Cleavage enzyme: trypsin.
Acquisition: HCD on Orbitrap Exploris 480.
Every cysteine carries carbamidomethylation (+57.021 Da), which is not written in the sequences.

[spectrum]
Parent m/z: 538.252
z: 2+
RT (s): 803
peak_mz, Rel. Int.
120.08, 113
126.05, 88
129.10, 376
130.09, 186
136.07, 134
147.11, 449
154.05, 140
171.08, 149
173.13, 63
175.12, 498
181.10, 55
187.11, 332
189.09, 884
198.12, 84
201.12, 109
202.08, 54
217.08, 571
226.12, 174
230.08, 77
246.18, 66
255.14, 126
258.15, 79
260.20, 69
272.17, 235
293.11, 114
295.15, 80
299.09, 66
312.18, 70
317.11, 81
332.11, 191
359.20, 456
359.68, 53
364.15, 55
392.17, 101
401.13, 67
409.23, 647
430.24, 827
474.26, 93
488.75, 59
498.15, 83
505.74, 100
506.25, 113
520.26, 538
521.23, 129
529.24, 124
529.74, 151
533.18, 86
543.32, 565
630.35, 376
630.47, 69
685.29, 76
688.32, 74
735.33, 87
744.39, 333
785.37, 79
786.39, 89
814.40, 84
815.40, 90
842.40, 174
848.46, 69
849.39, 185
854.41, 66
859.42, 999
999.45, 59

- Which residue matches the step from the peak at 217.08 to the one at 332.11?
  The separation is 115.03, consistent with aspartate (D) at residue mass 115.03.

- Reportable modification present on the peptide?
  No, none to report.

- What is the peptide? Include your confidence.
  SEDNSLASPR
Confidence: probable

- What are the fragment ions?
  175.12 y1
272.17 y2
359.20 y3
430.24 y4
543.32 y5
630.35 y6
859.42 y8
217.08 b2
332.11 b3
533.18 b5
255.14 y2-NH3
842.40 y8-NH3
189.09 a2
173.13 internal SL-CO
201.12 internal SL
202.08 internal NS
230.08 internal DN
317.11 internal DNS

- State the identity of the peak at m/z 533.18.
  At m/z 533.18: b5, corresponding to the first 5 residues (SEDNS), charge 1+.

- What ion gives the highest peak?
  The peak at m/z 859.42 is assigned to y8, which represents the last 8 residues (DNSLASPR), charge 1+.

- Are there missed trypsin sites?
  No, none.

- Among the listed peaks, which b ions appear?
  b2, b3 and b5.